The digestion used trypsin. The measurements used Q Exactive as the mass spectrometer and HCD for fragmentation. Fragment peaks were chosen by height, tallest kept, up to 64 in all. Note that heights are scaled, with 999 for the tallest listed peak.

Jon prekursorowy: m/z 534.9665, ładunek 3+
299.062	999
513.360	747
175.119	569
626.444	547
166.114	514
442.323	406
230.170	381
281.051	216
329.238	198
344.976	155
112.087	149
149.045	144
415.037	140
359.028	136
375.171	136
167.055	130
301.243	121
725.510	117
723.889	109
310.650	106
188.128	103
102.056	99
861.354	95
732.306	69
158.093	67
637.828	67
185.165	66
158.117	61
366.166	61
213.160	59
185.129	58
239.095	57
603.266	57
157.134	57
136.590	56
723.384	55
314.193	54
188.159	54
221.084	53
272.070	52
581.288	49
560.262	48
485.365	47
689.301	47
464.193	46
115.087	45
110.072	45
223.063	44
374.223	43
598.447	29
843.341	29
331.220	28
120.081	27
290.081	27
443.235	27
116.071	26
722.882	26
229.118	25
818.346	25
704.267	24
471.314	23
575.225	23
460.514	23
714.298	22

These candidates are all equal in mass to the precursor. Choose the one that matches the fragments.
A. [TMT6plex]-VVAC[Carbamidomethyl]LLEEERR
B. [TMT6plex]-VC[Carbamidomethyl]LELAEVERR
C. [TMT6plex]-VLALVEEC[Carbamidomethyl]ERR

Best fit: C

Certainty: 0.99
Labelled peaks: immonium E = 102.056 | immonium R-NH3 = 112.087 | int. LA-CO = 157.134 | y1-NH3 = 158.093 | y2 2+ = 166.114 | y1 = 175.119 | int. LA = 185.129 | int. LV-CO = 185.165 | int. LV = 213.160 | int. VE = 229.118 | intact tag = 230.170 | int. EC[Carbamidomethyl]-H2O = 272.070 | int. EC[Carbamidomethyl] = 290.081 | a1 = 301.243 | y4 2+ = 310.650 | y2-NH3 = 314.193 | b1 = 329.238 | y2 = 331.220 | y5-H2O 2+ = 366.166 | y5 2+ = 375.171 | b2 = 442.323 | y3-NH3 = 443.235 | a3 = 485.365 | b3 = 513.360 | int. EC[Carbamidomethyl]ER = 575.225 | y9 2+ = 581.288 | a4 = 598.447 | y4-NH3 = 603.266 | b4 = 626.444 | y10 2+ = 637.828 | b5 = 725.510 | y5-NH3 = 732.306 | y6-NH3 = 861.354